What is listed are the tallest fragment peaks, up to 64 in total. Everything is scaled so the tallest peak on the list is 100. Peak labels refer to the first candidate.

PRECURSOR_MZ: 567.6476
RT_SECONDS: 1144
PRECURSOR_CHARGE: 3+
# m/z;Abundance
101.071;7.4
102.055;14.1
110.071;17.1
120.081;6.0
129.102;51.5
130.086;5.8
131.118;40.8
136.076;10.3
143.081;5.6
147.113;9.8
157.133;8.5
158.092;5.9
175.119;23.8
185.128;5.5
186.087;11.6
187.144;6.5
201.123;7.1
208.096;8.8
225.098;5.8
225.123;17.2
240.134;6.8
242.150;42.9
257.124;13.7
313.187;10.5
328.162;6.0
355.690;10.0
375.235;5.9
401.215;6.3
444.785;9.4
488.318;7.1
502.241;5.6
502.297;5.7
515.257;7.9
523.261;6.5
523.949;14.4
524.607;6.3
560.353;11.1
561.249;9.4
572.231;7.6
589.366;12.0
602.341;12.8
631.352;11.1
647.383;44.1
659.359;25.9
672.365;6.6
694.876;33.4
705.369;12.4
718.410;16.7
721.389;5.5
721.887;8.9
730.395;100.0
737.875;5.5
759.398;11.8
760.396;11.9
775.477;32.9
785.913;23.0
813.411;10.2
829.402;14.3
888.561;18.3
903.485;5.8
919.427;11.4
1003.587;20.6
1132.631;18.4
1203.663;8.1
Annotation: {"101.071": "Q immonium", "102.055": "E immonium", "143.081": "AA internal", "158.092": "y1-NH3", "175.119": "y1", "186.087": "AN internal", "201.123": "LS internal", "225.123": "b2-NH3", "242.150": "b2", "257.124": "AAN internal", "313.187": "b3", "328.162": "AANA internal", "375.235": "y3", "444.785": "y8++", "502.297": "y9++", "560.353": "y5", "602.341": "y11++", "647.383": "y6", "659.359": "y12++", "694.876": "y13++", "721.389": "y14-H2O++", "721.887": "y14-NH3++", "730.395": "y14++", "775.477": "y7", "785.913": "y15-NH3++", "888.561": "y8", "1003.587": "y9", "1132.631": "y10", "1203.663": "y11"}
Candidates:
* LQAANAEDIKSGKLSR - 99%
PTMs: none | Mass error: -0.4 ppm | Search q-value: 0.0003 | Protein match: Nucleobindin-1 (NUCB1, Q02818) | Location: 72-87 | Stretches of unproven order: L1-Q2, G12-K13, L14-S15

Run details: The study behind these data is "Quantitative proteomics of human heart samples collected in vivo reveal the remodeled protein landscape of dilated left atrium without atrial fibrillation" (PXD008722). Organism(s): Homo sapiens. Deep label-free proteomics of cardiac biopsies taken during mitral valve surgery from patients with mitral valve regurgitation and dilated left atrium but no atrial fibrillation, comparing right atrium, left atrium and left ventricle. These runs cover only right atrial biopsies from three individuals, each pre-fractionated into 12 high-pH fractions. Proteins were proteolysed with trypsin. Mass spectrometer Q Exactive, fragmentation HCD.